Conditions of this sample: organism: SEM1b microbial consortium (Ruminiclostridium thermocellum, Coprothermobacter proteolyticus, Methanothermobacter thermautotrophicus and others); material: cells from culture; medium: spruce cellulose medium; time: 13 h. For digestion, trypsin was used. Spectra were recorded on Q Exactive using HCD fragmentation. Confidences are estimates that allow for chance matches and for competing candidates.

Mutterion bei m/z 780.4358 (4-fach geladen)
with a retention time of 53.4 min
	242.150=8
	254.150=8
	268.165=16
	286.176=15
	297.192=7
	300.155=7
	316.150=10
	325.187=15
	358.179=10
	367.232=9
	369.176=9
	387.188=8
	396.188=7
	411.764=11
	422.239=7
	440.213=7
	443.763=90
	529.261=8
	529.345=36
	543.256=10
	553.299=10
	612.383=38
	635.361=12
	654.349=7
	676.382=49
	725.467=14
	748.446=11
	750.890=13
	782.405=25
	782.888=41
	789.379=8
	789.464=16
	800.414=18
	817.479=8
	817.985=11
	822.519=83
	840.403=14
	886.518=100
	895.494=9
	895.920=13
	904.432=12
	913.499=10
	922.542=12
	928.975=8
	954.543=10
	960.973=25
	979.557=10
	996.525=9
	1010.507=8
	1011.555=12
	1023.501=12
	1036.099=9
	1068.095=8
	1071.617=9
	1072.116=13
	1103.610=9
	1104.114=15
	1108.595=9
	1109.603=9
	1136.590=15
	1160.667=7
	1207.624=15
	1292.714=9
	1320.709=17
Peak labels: 529.345 (y5), 676.382 (y6 +M[+15.9949]), 789.464 (y7 +I), 886.518 (y8 +P), 443.763 (y8^2), 817.479 (y15^2), 1011.555 (y18^2 +DC[+57.0215]I), 1068.095 (y19^2 +L), 1103.610 (y20^2 +A), 286.176 (b3 +IAT), 800.414 (b8), 913.499 (b9 +I), 612.383 (y6-CH4SO), 725.467 (y7-CH4SO), 822.519 (y8-CH4SO), 411.764 (y8-CH4SO^2), 979.557 (y18-CH4SO^2), 1036.099 (y19-CH4SO^2), 1071.617 (y20-CH4SO^2), 268.165 (b3-H2O), 367.232 (b4-H2O), 553.299 (b6-H2O), 654.349 (b7-H2O), 782.405 (b8-H2O), 895.494 (b9-H2O), 1108.595 (b21-NH3^2), 242.150 (internal-QI), 300.155 (internal-ALD), 316.150 (internal-TVD), 325.187 (internal-IPN), 358.179 (internal-PIM[+15.9949]), 387.188 (internal-ATVD), 422.239 (internal-PIPN), 817.985 (y15^2 M+1), 1072.116 (y20-CH4SO^2 M+1), 1104.114 (y20^2 M+1)
Proposed peptide: IATVDATQIALDC[+57.0215]IGRPIPNIPIM[+15.9949]GALIR
Chance of being right: 90%
Mods: carbamidomethylation on C13 and oxidation on M24
Chemical formula: C137H236N38O40S2
Theoretical neutral mass: 3117.7042 Da
Error: +3.2 ppm
Bonds covered: 10 of 28
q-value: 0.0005
Species: Coprothermobacter proteolyticus
Observed mass: 3117.714 Da